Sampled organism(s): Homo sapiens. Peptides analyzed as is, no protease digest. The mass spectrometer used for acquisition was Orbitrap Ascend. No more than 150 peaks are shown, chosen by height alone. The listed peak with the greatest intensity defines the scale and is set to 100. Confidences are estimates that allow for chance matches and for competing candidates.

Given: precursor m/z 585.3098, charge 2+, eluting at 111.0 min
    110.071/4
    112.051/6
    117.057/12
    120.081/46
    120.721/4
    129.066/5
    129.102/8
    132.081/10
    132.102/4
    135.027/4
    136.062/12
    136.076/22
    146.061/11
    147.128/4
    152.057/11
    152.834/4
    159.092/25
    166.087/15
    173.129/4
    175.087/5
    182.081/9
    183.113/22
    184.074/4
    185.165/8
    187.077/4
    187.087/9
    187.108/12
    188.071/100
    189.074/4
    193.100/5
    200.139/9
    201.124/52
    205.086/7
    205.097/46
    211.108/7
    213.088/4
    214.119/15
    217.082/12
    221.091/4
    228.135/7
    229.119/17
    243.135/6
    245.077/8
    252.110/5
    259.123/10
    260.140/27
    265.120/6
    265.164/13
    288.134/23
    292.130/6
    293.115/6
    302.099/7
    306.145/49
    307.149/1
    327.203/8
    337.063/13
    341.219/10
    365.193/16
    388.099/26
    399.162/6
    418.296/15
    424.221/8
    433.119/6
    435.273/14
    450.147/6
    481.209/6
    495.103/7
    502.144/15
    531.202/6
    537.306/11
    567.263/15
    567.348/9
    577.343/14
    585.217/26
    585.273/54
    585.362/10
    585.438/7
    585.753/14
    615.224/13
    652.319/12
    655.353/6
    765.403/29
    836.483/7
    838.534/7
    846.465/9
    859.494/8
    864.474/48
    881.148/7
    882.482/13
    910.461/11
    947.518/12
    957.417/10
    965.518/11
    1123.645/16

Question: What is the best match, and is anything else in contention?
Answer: TWINHLVTW
How sure: very strong, 99%

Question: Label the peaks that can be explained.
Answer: 110.071: immonium H; 159.092: immonium W; 187.087: y1-H2O; 205.097: y1; 260.140: a2; 288.134: b2; 306.145: y2; 307.149: y2 isotope; 365.193: internal INH; 652.319: b5; 655.353: y5; 765.403: b6; 836.483: a7; 846.465: b7-H2O; 864.474: b7; 882.482: y7; 947.518: b8-H2O; 965.518: b8